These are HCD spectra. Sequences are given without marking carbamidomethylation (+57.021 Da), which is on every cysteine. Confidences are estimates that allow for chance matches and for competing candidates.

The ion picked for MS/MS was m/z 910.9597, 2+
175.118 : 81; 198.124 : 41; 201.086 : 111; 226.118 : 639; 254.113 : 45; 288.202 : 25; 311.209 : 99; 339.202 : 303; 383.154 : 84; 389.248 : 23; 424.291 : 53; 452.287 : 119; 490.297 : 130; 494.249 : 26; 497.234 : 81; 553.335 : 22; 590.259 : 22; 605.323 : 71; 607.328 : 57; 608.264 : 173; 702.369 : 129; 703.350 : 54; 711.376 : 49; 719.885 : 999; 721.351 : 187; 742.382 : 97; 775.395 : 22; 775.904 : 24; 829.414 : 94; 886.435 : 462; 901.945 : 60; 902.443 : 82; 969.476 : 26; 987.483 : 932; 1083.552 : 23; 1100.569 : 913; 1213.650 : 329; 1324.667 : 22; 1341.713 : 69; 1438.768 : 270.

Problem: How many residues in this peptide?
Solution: 17 residues.

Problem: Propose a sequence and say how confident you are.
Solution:
#1 (pyro)-QAAEPQIITGSHDTTIR	0.99

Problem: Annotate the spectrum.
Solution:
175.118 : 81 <y1>; 198.124 : 41 <unknown>; 201.086 : 111 <int(AE)>; 226.118 : 639 <a3>; 254.113 : 45 <b3>; 288.202 : 25 <y2>; 311.209 : 99 <unknown>; 339.202 : 303 <int(PQI)>; 383.154 : 84 <b4>; 389.248 : 23 <y3>; 424.291 : 53 <unknown>; 452.287 : 119 <int(PQII)>; 490.297 : 130 <y4>; 494.249 : 26 <y9^2>; 497.234 : 81 <unknown>; 553.335 : 22 <int(PQIIT)>; 590.259 : 22 <b6-H2O>; 605.323 : 71 <y5>; 607.328 : 57 <y11^2>; 608.264 : 173 <b6>; 702.369 : 129 <unknown>; 703.350 : 54 <unknown>; 711.376 : 49 <y13-NH3^2>; 719.885 : 999 <y13^2>; 721.351 : 187 <b7>; 742.382 : 97 <y6>; 775.395 : 22 <y14-H2O^2>; 775.904 : 24 <y14-H2O^2 iso1>; 829.414 : 94 <y7>; 886.435 : 462 <y8>; 901.945 : 60 <parent-H2O^2>; 902.443 : 82 <parent-NH3^2>; 969.476 : 26 <y9-H2O>; 987.483 : 932 <y9>; 1083.552 : 23 <y10-NH3>; 1100.569 : 913 <y10>; 1213.650 : 329 <y11>; 1324.667 : 22 <unknown>; 1341.713 : 69 <y12>; 1438.768 : 270 <y13>.